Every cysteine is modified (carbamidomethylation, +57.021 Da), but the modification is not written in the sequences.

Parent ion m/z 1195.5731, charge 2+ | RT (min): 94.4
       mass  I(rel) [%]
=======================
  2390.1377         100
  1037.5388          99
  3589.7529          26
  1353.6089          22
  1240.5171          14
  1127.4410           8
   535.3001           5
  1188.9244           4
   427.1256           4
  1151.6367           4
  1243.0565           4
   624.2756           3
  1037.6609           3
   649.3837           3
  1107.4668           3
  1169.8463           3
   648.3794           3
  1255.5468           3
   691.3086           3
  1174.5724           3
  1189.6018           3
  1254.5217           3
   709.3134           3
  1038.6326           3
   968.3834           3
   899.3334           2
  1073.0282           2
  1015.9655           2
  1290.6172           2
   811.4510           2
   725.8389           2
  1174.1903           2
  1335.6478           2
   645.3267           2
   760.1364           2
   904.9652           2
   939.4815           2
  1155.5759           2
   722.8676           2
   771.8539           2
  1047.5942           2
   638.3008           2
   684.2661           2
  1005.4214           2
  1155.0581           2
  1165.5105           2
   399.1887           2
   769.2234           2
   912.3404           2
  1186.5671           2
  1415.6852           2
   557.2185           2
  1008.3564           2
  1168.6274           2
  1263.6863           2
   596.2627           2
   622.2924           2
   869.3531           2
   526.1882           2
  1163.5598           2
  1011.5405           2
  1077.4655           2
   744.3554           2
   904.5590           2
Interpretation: VFIM(+15.99)DSCEELIPEYLNFVR [firm]
Modified residues: oxidation on M4 | Calculated monoisotopic mass: 2389.1334 Da | Explained intensity: 66% | Measured neutral mass: 2389.132 Da
Fragment assignments:
535.3001 y4
648.3794 y5
811.4510 y6
1037.5388 y8
1015.9655 y16 2+
622.2924 b5
709.3134 b6
869.3531 b7
1127.4410 b9
1240.5171 b10
1353.6089 b11
645.3267 b6-CH4SO
691.3086 b6-H2O
1186.5671 precursor-H2O 2+
2390.1377 precursor

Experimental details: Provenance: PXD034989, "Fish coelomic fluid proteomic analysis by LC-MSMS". The protease here was trypsin. Measured on timsTOF Pro.